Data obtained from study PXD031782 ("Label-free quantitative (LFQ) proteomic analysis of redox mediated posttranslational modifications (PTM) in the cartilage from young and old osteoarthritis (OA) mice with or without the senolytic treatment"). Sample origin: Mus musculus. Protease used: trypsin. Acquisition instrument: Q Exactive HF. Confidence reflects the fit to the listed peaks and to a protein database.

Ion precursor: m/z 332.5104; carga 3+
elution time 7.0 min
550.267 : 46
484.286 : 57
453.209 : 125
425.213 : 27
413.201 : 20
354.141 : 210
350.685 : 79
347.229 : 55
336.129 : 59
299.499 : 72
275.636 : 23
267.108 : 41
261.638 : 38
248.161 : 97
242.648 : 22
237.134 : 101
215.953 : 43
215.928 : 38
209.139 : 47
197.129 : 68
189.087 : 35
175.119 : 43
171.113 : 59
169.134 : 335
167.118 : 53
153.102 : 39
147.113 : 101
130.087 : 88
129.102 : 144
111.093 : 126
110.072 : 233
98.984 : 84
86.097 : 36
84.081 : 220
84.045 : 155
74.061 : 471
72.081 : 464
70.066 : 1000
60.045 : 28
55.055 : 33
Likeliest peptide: not identified
Neutral mass: 994.509 Da